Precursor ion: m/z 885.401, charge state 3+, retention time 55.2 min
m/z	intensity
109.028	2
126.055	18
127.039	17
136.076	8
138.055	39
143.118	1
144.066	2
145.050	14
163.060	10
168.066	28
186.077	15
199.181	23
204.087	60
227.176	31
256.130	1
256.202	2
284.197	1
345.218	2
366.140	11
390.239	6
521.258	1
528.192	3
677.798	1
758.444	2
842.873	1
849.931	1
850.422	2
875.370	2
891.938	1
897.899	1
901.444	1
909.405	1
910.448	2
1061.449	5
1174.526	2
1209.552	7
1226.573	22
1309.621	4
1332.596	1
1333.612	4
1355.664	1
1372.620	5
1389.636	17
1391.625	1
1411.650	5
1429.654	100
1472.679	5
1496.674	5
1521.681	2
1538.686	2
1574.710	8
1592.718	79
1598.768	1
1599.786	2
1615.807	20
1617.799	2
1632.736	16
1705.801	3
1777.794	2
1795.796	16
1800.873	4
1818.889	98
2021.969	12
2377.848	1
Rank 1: IIYPGTLWC(+57.02)GHGNK carrying about 1038 Da of N-glycan of unsettled composition, 90%
Observed mass: 2653.181 Da
Identified fragments:
- immonium Y, 136.08
- HexNAc fragment, 138.06
- HexNAc fragment, 144.07
- HexNAc-2H2O, 168.07
- HexNAc-H2O, 186.08
- a2, 199.18
- HexNAc, 204.09
- b2, 227.18
- int(PGT), 256.13
- HexHexNAc, 366.14
- b3, 390.24
- Hex2HexNAc, 528.19
- b7, 758.44
- y11-NH3, 1209.55
- y11, 1226.57
- b12, 1355.66
- y12-NH3, 1372.62
- y12, 1389.64
- Y0, 1615.81
- Y1, 1818.89
- Y2, 2021.97

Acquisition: organism=Apis mellifera. Proteo-transcriptomic and comparative genomic study of the origin of bee venom genes across hymenopteran genomes. This dataset holds a single shotgun proteomics run of crude honeybee venom used to validate transcriptome-predicted venom proteins. Crude venom squeezed from glands and reservoirs into water; reduced, alkylated, trypsin-digested, desalted on C18; nano-LC on Acclaim PepMap C18 (123 min gradient) with Q Exactive HF-X, label-free data-dependent acquisition. Sample details: material: crude venom. Proteolytic enzyme: trypsin. Source instrument: Q Exactive HF-X.